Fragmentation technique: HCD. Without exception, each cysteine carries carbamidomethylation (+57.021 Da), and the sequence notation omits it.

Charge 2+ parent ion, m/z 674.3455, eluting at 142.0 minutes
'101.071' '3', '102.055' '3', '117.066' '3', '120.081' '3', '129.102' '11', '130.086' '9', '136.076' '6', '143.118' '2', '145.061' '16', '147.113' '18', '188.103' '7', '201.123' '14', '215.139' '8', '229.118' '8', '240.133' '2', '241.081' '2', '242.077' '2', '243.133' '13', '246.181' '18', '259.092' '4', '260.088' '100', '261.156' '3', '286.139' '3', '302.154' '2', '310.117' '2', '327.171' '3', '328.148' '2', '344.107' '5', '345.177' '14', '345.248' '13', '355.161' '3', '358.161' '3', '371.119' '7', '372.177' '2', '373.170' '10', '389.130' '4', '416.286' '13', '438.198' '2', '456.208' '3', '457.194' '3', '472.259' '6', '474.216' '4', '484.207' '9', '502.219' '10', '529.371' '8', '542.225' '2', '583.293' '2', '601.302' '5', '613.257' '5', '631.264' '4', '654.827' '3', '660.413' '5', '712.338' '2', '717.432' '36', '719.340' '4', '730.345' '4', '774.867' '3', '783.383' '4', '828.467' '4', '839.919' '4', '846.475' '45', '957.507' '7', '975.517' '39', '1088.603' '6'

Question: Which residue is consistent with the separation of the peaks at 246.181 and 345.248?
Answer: Measured gap 99.067 versus residue mass 99.068: a match to valine (V).

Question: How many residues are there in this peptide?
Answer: 13 amino acid residues.

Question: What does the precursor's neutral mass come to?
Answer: Neutral mass = 2 × (m/z − 1.00728) = 1346.676 Da.

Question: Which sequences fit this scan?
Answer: SGDLEEGMLAVVK, probability 0.99

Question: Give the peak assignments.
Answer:
- imm(E), 102.055
- a2, 117.066
- y1-H2O, 129.102
- y1-NH3, 130.086
- b2, 145.061
- y1, 147.113
- DL-CO internal, 201.123
- LE-CO internal, 215.139
- DL internal, 229.118
- EE-H2O internal, 241.081
- b3-H2O, 242.077
- LE internal, 243.133
- y2, 246.181
- EE internal, 259.092
- b3, 260.088
- GDL internal, 286.139
- GML internal, 302.154
- a4, 345.177
- y3, 345.248
- b4-H2O, 355.161
- DLE internal, 358.161
- LEE internal, 372.177
- b4, 373.170
- y4, 416.286
- a5, 474.216
- b5-H2O, 484.207
- b5, 502.219
- y5, 529.371
- y6, 660.413
- y7, 717.432
- y8-H2O, 828.467
- y8, 846.475
- y9-H2O, 957.507
- y9, 975.517
- y10, 1088.603

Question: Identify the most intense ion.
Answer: m/z 260.088 is due to b3, that is, the first 3 residues (SGD), charge 1+.